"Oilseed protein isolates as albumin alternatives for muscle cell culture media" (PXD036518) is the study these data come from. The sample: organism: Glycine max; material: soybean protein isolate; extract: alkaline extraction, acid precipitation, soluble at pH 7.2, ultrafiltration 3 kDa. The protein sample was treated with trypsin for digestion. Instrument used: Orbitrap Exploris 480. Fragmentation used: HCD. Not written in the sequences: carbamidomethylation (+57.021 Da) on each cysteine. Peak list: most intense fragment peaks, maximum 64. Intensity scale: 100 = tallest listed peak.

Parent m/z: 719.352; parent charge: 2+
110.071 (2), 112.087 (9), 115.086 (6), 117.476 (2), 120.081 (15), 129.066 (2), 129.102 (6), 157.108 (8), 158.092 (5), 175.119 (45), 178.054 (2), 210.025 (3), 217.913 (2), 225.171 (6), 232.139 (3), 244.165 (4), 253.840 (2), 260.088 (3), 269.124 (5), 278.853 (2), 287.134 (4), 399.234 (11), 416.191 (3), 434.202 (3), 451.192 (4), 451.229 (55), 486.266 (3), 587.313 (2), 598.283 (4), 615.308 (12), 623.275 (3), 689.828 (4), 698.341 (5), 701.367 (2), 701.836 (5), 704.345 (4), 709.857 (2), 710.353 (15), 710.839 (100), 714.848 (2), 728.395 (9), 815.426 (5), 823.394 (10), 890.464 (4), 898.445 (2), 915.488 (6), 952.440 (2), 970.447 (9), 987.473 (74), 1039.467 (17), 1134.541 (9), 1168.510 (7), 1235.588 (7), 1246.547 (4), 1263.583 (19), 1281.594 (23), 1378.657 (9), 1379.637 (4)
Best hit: RLESEISGDFER, 0.80; RLESELSGDFER, 0.20
Leucine and isoleucine cannot be told apart here.
What each peak is under the best match: 112.09 = immonium R-NH3, 120.08 = immonium F, 157.11 = y1-H2O, 158.09 = y1-NH3, 175.12 = y1, 260.09 = internal-SGD, 287.13 = y2-NH3, 399.23 = b3, 434.20 = y3-NH3, 451.23 = y3, 486.27 = b4, 587.31 = a5, 598.28 = b5-NH3, 615.31 = b5, 623.28 = y5, 710.35 = precursor-H2O++, 710.84 = precursor-NH3++, 728.40 = b6, 815.43 = b7, 823.39 = y7, 952.44 = y8, 970.45 = b9-NH3, 987.47 = b9, 1039.47 = y9, 1134.54 = b10, 1168.51 = y10, 1235.59 = a11, 1246.55 = b11-NH3, 1263.58 = b11, 1281.59 = y11